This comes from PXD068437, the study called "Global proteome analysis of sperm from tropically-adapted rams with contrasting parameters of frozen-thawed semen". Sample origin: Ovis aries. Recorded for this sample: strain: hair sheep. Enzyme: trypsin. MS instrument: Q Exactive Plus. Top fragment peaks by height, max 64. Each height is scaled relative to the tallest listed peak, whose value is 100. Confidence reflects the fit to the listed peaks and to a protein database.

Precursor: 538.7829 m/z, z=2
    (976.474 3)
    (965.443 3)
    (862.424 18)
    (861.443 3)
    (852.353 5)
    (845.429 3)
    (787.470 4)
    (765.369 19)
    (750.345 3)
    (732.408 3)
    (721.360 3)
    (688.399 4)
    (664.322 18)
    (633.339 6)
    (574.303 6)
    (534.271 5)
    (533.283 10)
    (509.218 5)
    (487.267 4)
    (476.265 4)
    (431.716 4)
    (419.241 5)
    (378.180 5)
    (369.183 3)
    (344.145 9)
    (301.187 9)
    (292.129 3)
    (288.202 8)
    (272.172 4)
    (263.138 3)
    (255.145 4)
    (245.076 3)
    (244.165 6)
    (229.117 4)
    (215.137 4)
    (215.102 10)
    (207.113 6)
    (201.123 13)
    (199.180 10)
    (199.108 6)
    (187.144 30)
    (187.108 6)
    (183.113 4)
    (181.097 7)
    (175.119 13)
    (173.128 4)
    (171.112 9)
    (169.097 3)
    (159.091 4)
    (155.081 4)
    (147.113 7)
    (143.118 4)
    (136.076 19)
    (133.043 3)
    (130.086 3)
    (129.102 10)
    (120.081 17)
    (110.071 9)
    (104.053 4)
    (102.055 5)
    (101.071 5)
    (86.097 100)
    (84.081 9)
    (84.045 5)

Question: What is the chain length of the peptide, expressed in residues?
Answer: 9 amino acid residues.

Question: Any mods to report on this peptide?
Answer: Nope.

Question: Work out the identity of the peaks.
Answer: 175.119 [y1]; 272.172 [y2]; 533.283 [y4]; 664.322 [y5]; 765.369 [y6]; 862.424 [y7]; 431.716 [y7(2+)]; 215.137 [b2]; 255.145 [y2-NH3]; 187.144 [a2]; 171.112 [int(PT-CO)]; 181.097 [int(PT-H2O)]; 199.108 [int(PT)]; 86.097 [L/I immonium]; 104.053 [M immonium]; 120.081 [F immonium]

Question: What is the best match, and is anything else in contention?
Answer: TIPTMFNPR
Reliability: confident, 99%